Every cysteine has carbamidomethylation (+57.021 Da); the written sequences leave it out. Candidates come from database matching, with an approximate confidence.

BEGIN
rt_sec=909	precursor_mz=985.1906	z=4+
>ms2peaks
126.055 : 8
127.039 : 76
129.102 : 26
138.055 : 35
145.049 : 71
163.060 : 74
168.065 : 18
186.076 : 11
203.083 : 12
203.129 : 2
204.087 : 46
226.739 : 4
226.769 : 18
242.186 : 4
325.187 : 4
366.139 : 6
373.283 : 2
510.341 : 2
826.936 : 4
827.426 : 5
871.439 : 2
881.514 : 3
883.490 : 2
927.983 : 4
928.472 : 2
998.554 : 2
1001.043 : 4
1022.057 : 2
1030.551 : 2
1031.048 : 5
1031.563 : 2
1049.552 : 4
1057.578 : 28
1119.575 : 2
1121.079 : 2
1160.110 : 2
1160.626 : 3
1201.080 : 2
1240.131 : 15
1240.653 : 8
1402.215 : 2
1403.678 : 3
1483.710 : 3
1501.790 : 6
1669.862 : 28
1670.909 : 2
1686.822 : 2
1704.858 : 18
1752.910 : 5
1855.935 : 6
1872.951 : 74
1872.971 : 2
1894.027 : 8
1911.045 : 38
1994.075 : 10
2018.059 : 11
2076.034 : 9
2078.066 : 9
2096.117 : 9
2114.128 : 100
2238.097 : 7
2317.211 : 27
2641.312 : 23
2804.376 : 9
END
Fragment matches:
373.283 y(3)
510.341 y(4)
881.514 y(8)
1501.790 y(14)
1669.862 y(16)
242.186 b(2)
1030.551 b(10)
129.102 y(1)-H2O
826.936 y(16)-NH3++
138.055 HexNAc fragment
168.065 HexNAc-2H2O
186.076 HexNAc-H2O
204.087 HexNAc
366.139 HexHexNAc
1057.578 Y1++
1240.131 Y3++
1402.215 Y5++
1911.045 Y0
2114.128 Y1
2317.211 Y2
2641.312 Y4
Peptide: LKPAPNN(+2026.69)GTHGSLNHLLK
Reliability: 90%
Close rivals: n/a
PTMs: an N-glycan of composition HexNAc2Hex10 on N7
Error: -0.6 ppm
Matched intensity: 46%
Protein: BATXPDE1 (A0A1L8D6B7)
Location: 465-482
Observed mass: 3936.733 Da
Residues the ladder does not order: L1-K2, P3-A4, P5-H10, G11-N14, L16-K18

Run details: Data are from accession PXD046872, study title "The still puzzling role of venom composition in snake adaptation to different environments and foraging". Venoms from five sympatric pit viper species (Bothrocophias hyoprora, Bothrops taeniatus, Bothrops bilineatus smaragdinus, Bothrops brazili, Bothrops atrox) collected in the wild in the Amazon rainforest were compared. The aim was to see whether venom composition relates to arboreal versus terrestrial habitat or to species dispersal. Venom gland transcriptomes served as the database for shotgun proteomics of venoms pooled per species, each injected three times. Pooled venom per species (30 µg) reduced, alkylated, FASP trypsin digestion, StageTip C18 desalting; 100 ng injected in triplicate on PepMap Neo C18 nanoLC, Orbitrap Exploris 480, positive DDA top-20 HCD. Conditions of this sample: material: venom (pooled per species); extract: in-solution tryptic digest (FASP); setting: wild-caught, Amazon rainforest. Proteolytic enzyme: trypsin. The peptides were measured on Orbitrap Exploris 480.